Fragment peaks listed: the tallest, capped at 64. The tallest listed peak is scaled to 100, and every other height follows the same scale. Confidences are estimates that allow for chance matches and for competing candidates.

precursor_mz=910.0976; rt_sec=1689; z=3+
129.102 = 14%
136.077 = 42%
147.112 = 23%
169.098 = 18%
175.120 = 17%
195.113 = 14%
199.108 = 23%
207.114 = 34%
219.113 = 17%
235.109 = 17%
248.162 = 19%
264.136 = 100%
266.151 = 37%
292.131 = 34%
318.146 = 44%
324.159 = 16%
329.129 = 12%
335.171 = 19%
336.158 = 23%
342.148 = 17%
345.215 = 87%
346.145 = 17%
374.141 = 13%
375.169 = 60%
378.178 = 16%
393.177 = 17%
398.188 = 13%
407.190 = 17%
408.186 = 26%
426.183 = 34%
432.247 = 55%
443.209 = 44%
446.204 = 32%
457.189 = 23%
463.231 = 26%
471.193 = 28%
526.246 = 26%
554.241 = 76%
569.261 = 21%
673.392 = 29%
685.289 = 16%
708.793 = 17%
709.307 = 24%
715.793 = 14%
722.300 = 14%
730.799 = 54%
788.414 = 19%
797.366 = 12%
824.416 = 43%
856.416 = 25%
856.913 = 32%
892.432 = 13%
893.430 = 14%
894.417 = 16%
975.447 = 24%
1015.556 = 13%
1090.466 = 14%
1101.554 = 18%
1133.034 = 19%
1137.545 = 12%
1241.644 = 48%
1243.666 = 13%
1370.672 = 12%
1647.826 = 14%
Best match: [Carbamidomethyl]-AYTAPPAC[Carbamidomethyl]QPPM[Oxidation]EPENLDLQSPTK
How sure: 0.30
Neutral mass: 2727.271 Da
Fragment assignments: 129.102: y1-H2O, 136.077: Y immonium, 147.112: y1, 248.162: y2, 264.136: a2, 266.151: internal-APP, 292.131: b2, 318.146: internal-YTA-H2O, 329.129: internal-PAC[Carbamidomethyl], 336.158: internal-YTA, 342.148: internal-PPM[Oxidation], 345.215: y3, 374.141: internal-PM[Oxidation]E, 375.169: b3-H2O, 393.177: b3, 426.183: internal-PPAC[Carbamidomethyl], 432.247: y4, 446.204: b4-H2O, 457.189: internal-PAC[Carbamidomethyl]Q, 471.193: internal-PPM[Oxidation]E, 554.241: internal-PPAC[Carbamidomethyl]Q, 569.261: internal-PENLD, 673.392: y6, 788.414: y7, 824.416: y15-CH4SO²⁺, 856.416: y15²⁺, 856.913: y15²⁺ M+1, 1015.556: y9, 1133.034: y20²⁺, 1241.644: y11, 1370.672: y12, 1647.826: y15-CH4SO

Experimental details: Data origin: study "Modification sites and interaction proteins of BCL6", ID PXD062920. Species: Homo sapiens. The sample: material: BCL6 immunocomplex gel band; extract: BCL6 immunoprecipitation, in-gel trypsin digest; treatment: bait: BCL6. The peptides come from proteins digested with trypsin. The mass spectrometer used was Orbitrap Fusion Lumos, with HCD as the fragmentation method.